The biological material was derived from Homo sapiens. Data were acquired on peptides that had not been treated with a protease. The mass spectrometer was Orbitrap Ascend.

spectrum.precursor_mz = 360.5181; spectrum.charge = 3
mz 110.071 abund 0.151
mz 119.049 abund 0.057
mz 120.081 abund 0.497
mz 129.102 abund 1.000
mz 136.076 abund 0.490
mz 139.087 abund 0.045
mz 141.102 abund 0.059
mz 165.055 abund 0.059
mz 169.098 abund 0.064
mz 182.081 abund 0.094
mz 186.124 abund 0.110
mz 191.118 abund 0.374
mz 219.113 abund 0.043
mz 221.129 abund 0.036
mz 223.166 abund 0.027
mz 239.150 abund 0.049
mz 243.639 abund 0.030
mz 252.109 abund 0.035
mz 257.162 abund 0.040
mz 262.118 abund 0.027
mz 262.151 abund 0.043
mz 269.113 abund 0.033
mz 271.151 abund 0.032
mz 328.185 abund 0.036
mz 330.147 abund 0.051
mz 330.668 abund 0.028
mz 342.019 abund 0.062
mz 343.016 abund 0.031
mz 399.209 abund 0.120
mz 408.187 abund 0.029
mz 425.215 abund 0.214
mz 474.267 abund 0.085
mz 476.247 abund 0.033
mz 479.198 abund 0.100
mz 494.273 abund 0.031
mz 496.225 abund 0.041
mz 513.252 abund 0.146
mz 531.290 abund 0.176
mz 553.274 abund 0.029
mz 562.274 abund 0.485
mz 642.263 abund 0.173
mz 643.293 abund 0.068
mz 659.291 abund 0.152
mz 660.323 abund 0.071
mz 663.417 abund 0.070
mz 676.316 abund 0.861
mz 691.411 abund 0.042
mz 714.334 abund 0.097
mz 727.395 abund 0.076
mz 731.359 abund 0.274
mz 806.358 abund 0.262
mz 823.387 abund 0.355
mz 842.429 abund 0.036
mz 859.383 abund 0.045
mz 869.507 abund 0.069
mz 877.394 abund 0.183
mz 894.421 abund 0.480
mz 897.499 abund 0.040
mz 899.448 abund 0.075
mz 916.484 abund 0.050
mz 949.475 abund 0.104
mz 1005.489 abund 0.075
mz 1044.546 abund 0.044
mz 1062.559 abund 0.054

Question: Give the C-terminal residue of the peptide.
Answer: Tyrosine, Y.

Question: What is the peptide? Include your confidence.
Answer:
1. GKAFNHRSY, almost certain

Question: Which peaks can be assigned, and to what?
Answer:
182.081 → y1
269.113 → y2
425.215 → y3
562.274 → y4
676.316 → y5
823.387 → y6
894.421 → y7
186.124 → b2
257.162 → b3
408.187 → y3-NH3
659.291 → y5-NH3
330.147 → y5-NH3²⁺
806.358 → y6-NH3
877.394 → y7-NH3
1005.489 → y8-NH3
169.098 → b2-NH3
239.150 → b3-H2O
120.081 → b3-H2O²⁺
191.118 → internal AF-CO
219.113 → internal AF
252.109 → internal NH
262.118 → internal FN
110.071 → H immonium
136.076 → Y immonium

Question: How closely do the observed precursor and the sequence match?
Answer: Expected m/z 360.5176; deviation +1.5 ppm.